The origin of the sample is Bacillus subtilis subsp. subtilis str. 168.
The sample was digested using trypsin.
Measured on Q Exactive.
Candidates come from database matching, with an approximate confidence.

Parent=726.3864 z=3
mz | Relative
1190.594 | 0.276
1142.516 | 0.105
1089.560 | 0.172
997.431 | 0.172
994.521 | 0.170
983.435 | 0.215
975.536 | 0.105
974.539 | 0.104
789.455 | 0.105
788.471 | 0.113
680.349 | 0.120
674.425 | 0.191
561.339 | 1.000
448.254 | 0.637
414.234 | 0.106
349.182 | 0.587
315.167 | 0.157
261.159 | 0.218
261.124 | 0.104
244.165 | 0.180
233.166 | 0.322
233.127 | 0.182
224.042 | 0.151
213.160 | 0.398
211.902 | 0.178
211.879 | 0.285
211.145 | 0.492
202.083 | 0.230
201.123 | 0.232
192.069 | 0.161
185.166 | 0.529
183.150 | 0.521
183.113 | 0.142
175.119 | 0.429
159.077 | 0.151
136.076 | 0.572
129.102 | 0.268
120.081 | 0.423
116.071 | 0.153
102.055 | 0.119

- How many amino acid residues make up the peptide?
  20 amino acid residues.

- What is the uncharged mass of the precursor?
  2176.137 Da, found by subtracting 1.00728 from the m/z and multiplying the difference by 3.

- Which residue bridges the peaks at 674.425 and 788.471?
  That is a gap of 114.046, so it matches asparagine (N) (residue mass 114.043).

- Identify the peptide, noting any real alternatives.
  LVSNISPYLTDGENILVSSR
Probability: 0.99
Could also be: none

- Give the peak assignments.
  [(102.055, "immonium E"), (136.076, "immonium Y"), (175.119, "y1"), (183.113, "int IS-H2O"), (185.166, "a2"), (201.123, "int IS"), (202.083, "int SN"), (213.160, "b2"), (233.127, "int PY-CO"), (261.124, "int PY"), (315.167, "int SNI"), (349.182, "y3"), (414.234, "b4"), (448.254, "y4"), (561.339, "y5"), (674.425, "y6"), (788.471, "y7"), (974.539, "y9"), (975.536, "y9+i"), (1089.560, "y10"), (1190.594, "y11")]

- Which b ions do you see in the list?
  b2 and b4.

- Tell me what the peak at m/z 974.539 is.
  m/z 974.539 is identified as y9, representing the last 9 residues (GENILVSSR), charge 1+.